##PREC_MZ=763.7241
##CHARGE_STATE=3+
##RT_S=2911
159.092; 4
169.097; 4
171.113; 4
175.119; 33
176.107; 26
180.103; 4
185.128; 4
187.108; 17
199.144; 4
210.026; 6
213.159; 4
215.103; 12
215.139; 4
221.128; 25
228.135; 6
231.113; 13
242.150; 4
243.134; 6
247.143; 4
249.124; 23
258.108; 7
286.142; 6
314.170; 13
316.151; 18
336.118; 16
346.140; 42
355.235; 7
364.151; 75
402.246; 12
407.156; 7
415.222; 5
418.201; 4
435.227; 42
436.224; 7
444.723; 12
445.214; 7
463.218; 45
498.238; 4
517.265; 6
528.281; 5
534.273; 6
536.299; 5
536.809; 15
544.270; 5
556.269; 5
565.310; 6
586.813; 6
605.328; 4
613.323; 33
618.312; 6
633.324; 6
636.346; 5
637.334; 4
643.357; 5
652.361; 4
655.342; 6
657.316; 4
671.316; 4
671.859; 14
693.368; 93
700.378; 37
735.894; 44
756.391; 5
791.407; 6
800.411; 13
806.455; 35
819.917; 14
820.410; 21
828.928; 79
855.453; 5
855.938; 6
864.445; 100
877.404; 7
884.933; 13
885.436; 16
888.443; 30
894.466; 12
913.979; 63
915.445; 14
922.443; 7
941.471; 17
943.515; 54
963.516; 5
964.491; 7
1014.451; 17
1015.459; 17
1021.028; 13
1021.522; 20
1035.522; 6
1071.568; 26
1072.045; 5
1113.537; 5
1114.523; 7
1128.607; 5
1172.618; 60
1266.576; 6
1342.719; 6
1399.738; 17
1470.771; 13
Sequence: FTDVVAGEAGGITQHIGAYQVR (confident)
Modifications: none | Elemental formula: C101H157N29O32 | Calculated mass: 2288.1549 Da | Share of listed intensity explained: 74% | Backbone bonds with an ion: 19 of 21 | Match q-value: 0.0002 | Protein match: Translation initiation factor IF-2 (infB, Q0RDS4) | Position in protein: 538-559 | Measured neutral mass: 2288.150 Da | Residues the ladder does not order: F1-T2, Q20-V21
Explained peaks:
175.119: y1
402.246: y3
565.310: y4
636.346: y5
693.368: y6
806.455: y7
943.515: y8
1071.568: y9
1172.618: y10
586.813: y10 2+
643.357: y11 2+
1342.719: y12
671.859: y12 2+
1399.738: y13
700.378: y13 2+
1470.771: y14
735.894: y14 2+
800.411: y15 2+
828.928: y16 2+
864.445: y17 2+
913.979: y18 2+
963.516: y19 2+
1021.028: y20 2+
249.124: b2
364.151: b3
463.218: b4
633.324: b6
791.407: y15-H2O 2+
819.917: y16-H2O 2+
820.410: y16-NH3 2+
855.938: y17-NH3 2+
231.113: b2-H2O
346.140: b3-H2O
445.214: b4-H2O
544.270: b5-H2O
221.128: a2
435.227: a4
605.328: a6
171.113: int. VA
187.108: int. DV-CO
199.144: int. VV
215.103: int. DV
215.139: int. IT
228.135: int. QV
242.150: int. IGA
258.108: int. AGE
314.170: int. DVV
316.151: int. TDV
415.222: int. TDVV
1021.522: y20 2+ 13C

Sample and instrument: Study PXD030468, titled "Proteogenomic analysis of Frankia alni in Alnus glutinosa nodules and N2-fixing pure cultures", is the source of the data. Sample: Frankia alni. The sample: strain: ACN14a. Protease used: trypsin. MS/MS acquired on Q Exactive HF.